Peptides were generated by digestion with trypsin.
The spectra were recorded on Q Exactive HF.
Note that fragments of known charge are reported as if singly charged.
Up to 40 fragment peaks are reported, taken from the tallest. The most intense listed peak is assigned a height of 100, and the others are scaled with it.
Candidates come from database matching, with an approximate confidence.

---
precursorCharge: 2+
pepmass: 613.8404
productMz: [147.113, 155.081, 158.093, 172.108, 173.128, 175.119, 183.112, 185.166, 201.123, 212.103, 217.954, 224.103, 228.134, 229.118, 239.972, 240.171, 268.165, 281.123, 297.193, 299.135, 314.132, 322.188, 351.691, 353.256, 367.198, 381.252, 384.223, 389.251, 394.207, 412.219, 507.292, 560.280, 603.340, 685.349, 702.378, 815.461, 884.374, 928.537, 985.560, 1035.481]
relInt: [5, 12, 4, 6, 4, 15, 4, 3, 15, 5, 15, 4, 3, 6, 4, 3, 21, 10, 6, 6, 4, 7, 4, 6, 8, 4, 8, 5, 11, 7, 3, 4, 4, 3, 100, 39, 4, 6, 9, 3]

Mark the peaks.
702.38 = y6, 815.46 = y7, 268.17 = internal PGL, 175.12 = y1, 155.08 = internal GP, 394.21 = b5-H2O, 281.12 = b4-H2O, 985.56 = y9, 384.22 = a5, 412.22 = b5, 299.14 = b4, 928.54 = y8, 389.25 = y3, 212.10 = internal GPG, 381.25 = internal PGLL, 158.09 = y1-NH3, 351.69 = y6 2+, 224.10 = b3-H2O, 314.13 = internal PSE, 507.29 = b6-H2O, 685.35 = y6-NH3

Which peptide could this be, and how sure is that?
#1 SGPGLLPSEITR, probability 99%

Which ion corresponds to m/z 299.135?
m/z 299.135 is identified as b4, representing the first 4 residues (SGPG), charge 1+.

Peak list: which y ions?
y1, y3, y6, y7, y8 and y9.

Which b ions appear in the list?
b4 and b5.